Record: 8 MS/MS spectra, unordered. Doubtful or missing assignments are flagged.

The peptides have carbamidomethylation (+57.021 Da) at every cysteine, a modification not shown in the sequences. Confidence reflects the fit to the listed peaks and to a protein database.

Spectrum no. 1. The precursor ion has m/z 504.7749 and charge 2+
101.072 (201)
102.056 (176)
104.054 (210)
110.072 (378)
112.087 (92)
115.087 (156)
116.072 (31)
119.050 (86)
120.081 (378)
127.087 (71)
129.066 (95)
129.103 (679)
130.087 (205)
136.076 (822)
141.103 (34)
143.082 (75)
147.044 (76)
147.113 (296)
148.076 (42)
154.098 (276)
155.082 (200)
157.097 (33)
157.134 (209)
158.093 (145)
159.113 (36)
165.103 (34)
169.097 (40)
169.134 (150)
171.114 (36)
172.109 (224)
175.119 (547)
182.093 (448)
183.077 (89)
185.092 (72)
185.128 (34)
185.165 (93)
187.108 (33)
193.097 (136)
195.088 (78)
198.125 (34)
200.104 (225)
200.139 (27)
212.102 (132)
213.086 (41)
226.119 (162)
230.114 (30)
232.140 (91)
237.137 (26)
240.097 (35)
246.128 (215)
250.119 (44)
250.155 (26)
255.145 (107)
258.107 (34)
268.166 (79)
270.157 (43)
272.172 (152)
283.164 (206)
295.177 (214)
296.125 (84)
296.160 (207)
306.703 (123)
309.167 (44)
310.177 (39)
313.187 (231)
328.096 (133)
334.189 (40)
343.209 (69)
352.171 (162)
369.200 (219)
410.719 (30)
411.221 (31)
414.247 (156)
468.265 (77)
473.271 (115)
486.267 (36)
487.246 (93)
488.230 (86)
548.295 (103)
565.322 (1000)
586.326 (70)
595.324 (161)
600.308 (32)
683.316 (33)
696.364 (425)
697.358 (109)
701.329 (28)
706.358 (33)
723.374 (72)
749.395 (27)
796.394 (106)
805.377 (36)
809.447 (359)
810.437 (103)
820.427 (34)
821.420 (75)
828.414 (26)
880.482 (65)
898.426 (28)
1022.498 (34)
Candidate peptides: unassigned

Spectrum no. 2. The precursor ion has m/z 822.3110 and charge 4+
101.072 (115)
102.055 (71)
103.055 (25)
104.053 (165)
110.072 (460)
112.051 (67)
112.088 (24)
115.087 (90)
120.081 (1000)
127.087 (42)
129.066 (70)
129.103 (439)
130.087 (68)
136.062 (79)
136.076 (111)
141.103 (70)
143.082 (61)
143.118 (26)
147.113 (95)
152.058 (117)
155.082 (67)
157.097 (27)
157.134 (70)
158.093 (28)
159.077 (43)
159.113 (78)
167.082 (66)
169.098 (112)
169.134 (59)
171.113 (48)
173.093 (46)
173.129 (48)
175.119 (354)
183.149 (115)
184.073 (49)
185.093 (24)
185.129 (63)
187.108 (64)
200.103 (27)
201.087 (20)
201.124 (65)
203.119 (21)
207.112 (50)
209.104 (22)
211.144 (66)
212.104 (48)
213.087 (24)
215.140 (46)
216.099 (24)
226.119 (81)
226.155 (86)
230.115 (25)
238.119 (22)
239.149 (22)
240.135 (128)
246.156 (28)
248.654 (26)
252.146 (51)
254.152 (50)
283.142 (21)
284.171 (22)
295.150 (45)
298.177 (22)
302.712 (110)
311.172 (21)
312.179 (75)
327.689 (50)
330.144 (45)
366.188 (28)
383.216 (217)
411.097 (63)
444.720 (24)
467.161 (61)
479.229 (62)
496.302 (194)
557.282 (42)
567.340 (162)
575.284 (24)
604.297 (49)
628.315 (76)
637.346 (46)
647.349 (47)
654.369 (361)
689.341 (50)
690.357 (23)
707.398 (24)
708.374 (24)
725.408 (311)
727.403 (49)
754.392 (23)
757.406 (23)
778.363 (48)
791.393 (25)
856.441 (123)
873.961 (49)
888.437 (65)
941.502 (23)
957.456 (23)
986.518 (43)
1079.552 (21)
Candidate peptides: no peptide assigned

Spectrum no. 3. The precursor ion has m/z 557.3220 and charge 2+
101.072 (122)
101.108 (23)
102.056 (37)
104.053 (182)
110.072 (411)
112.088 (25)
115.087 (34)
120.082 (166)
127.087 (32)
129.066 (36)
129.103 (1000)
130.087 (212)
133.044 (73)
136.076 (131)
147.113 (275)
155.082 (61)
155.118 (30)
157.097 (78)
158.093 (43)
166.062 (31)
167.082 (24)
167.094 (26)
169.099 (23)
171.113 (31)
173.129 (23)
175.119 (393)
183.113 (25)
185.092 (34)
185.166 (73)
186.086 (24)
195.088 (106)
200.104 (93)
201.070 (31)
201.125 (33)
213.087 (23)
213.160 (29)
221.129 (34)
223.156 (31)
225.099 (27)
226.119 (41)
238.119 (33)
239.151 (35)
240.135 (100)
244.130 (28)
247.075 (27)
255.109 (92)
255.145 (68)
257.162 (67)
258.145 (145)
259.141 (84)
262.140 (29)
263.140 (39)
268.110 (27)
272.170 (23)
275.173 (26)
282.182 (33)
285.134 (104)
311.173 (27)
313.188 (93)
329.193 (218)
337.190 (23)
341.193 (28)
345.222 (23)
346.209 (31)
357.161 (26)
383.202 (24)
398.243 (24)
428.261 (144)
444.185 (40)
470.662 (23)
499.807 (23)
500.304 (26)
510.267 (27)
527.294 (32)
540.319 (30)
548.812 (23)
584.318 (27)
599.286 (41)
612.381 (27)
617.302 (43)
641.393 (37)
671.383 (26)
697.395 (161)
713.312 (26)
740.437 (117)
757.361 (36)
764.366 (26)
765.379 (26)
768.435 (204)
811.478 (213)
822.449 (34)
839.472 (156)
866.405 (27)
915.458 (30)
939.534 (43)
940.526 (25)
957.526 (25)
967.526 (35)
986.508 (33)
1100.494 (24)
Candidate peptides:
1. DRVGVLGAAQK [90%]
Calculated mass: 1112.6302 Da
Matched intensity: 45%
Bond coverage: 6 of 10
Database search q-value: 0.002
From protein: Pantoate--beta-alanine ligase (pan-4, Q7S8P2)
Order taken from the database: R2-V5, L6-G7
Peak identities: 101.072: Q immonium; 101.108: K immonium; 112.088: R-NH3 immonium; 129.103: y1-H2O; 130.087: y1-NH3; 147.113: y1; 200.104: GAA internal; 255.109: b2-NH3; 255.145: b5-H2O++; 257.162: y2-H2O; 258.145: y2-NH3; 275.173: y2; 313.188: LGAA internal; 346.209: y3; 499.807: y10++; 500.304: y10++ isotope; 510.267: b5-NH3; 527.294: b5; 548.812: precursor-NH3++; 697.395: b7; 740.437: a8; 768.435: b8; 811.478: a9; 822.449: b9-NH3; 839.472: b9; 939.534: a10; 967.526: b10

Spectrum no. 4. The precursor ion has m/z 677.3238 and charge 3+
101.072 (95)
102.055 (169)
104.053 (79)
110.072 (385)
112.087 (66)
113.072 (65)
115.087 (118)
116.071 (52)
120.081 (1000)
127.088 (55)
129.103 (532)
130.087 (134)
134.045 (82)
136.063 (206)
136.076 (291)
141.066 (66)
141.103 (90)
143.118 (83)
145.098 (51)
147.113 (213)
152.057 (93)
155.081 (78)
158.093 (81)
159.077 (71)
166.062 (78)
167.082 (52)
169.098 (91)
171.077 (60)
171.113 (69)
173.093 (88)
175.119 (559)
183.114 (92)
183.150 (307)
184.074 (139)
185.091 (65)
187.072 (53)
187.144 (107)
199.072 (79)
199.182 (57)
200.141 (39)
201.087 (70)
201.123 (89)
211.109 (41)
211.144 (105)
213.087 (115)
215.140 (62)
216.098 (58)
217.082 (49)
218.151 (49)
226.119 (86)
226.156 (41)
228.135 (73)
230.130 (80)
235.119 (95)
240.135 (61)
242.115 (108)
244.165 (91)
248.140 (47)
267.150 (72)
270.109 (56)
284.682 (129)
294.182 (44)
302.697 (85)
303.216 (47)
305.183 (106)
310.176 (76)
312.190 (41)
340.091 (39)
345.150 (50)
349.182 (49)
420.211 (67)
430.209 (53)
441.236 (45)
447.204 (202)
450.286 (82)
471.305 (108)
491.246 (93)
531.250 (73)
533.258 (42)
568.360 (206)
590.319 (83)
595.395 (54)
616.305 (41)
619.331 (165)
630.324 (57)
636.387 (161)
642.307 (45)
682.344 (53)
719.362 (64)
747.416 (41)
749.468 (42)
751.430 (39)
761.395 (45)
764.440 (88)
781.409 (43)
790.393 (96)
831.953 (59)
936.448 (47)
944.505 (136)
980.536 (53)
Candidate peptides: unidentified

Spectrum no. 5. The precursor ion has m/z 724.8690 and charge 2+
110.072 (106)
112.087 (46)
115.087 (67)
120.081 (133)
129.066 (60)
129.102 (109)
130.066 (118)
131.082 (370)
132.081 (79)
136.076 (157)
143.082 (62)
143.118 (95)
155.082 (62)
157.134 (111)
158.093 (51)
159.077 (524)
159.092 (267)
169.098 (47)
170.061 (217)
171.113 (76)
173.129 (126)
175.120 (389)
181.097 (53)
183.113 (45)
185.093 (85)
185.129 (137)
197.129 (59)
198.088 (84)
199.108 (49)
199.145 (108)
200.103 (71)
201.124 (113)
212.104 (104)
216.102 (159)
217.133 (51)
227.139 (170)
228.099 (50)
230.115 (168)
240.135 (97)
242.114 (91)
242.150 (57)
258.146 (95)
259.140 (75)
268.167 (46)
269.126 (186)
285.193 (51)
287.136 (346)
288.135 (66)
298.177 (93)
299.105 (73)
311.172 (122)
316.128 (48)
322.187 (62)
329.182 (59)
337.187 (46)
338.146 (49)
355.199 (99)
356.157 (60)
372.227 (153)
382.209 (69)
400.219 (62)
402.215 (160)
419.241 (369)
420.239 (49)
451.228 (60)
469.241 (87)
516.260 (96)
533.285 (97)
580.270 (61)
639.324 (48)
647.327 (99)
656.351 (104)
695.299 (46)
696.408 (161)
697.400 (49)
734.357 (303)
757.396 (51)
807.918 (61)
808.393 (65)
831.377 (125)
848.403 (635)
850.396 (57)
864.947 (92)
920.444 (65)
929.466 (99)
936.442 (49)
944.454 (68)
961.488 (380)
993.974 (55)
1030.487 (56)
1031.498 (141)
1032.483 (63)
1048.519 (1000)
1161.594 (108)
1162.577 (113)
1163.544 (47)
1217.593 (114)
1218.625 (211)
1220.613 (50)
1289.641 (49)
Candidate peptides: none found

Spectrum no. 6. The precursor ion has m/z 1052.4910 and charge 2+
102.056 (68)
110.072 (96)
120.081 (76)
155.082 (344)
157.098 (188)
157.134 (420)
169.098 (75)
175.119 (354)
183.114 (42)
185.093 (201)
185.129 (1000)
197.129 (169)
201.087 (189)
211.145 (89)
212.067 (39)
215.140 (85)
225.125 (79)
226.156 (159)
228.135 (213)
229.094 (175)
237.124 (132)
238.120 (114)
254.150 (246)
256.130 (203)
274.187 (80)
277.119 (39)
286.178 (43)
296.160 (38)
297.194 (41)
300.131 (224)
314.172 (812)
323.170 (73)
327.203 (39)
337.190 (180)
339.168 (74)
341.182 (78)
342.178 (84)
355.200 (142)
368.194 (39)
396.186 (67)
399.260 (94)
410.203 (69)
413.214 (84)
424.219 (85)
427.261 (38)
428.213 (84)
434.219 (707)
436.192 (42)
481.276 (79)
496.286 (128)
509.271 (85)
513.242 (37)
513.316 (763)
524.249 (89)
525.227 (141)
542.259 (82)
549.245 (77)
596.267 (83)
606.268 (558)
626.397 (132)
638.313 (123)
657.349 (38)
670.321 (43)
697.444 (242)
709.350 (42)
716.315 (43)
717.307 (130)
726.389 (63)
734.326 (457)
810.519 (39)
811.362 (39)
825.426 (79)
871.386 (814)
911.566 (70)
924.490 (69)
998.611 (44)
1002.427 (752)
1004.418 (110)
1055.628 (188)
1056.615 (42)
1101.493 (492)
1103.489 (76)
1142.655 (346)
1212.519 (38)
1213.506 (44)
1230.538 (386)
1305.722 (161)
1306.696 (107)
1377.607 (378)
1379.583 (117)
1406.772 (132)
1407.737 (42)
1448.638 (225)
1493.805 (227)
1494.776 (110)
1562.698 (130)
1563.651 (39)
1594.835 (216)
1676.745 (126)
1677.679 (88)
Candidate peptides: no reliable match

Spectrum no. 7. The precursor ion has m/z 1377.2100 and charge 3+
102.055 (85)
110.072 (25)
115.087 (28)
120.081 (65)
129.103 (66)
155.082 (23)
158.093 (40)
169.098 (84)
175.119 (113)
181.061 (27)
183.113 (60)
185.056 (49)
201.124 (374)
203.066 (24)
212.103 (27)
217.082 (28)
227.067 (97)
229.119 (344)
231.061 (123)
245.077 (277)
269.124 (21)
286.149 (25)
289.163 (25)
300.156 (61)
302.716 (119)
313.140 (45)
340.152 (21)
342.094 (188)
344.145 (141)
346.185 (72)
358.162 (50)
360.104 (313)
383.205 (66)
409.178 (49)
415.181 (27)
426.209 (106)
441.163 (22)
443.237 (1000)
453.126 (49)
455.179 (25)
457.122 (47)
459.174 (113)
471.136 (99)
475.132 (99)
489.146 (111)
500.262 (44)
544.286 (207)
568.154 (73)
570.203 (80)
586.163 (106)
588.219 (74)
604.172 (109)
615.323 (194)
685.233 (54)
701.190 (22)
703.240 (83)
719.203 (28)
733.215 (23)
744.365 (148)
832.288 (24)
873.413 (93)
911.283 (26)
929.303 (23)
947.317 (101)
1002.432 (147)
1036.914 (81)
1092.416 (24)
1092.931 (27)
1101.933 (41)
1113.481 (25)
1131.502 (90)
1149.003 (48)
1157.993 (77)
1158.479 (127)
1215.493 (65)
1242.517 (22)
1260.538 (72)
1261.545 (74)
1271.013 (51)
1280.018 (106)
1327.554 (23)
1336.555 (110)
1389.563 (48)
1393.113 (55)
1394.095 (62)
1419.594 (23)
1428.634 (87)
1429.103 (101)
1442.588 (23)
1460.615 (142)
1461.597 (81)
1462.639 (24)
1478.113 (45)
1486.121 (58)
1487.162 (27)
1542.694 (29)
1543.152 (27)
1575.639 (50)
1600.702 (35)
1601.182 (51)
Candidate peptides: no reliable match

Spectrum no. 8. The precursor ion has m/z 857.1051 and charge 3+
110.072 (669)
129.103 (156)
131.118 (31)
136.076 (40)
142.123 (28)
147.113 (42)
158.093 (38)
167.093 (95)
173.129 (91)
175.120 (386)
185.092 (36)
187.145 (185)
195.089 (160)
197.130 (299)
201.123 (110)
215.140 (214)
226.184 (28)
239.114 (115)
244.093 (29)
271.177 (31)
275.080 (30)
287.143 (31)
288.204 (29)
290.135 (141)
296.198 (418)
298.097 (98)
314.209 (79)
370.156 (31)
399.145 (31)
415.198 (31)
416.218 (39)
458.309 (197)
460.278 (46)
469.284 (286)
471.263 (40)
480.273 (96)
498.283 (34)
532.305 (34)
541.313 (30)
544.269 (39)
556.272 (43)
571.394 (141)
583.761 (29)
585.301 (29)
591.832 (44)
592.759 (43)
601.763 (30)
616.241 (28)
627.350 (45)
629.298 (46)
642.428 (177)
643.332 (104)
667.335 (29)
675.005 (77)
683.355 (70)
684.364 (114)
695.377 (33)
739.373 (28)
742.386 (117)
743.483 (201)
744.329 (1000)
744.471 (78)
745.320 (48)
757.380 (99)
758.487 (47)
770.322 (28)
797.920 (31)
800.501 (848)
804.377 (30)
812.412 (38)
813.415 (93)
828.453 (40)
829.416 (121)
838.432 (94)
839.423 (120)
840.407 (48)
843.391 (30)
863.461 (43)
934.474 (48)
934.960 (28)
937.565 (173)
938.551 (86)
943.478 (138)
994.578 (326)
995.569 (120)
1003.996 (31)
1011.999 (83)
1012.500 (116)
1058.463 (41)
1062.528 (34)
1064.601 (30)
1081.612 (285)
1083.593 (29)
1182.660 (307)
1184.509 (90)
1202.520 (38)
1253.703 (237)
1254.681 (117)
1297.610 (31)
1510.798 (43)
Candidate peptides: unknown

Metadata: Origin (species): Neurospora crassa. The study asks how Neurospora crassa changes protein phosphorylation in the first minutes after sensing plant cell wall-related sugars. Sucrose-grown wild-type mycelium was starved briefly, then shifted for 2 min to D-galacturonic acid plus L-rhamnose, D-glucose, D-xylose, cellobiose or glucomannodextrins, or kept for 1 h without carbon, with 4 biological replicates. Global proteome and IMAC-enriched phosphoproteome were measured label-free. Digestion protease: trypsin. MS/MS acquired on Q Exactive.